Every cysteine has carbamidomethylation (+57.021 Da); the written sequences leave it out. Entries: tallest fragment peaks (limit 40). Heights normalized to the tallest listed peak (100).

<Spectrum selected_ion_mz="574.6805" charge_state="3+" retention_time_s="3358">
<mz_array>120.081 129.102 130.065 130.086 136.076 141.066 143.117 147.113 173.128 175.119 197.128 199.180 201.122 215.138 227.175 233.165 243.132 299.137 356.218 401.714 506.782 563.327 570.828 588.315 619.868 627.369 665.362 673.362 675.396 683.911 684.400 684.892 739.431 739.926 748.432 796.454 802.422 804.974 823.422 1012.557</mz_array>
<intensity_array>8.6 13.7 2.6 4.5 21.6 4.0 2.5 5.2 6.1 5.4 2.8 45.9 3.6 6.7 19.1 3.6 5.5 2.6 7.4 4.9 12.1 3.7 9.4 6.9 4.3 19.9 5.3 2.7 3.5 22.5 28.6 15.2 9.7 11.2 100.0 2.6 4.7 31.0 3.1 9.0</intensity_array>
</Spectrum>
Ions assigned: y1 147.113, y10++ 570.828, y11++ 627.369, y12++ 683.911, y13++ 748.432, y14++ 804.974, b2 227.175, b3 356.218, y1-H2O 129.102, y1-NH3 130.086, y12-NH3++ 675.396, y13-H2O++ 739.431, y13-NH3++ 739.926, y14-NH3++ 796.454, a2 199.180, internal-LS-CO 173.128, internal-LS 201.122, internal-LE-CO 215.138, internal-LE 243.132
Peptide: LLEILSGERLPRPTK (confidence 90%)
Molecular formula: C77H136N22O22; Calculated mass: 1721.0200 Da; Error: -0.2 ppm; Bonds covered: 6 of 14; Neutral mass: 1721.020 Da; Order not shown by the fragments: S6-T14

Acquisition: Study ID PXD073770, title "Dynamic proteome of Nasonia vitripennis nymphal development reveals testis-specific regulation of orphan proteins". The sample originates from Nasonia vitripennis. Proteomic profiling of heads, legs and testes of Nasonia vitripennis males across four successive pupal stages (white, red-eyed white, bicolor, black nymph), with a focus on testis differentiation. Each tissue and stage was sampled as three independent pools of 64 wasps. Proteolytic enzyme: trypsin. The data come from Q Exactive HF.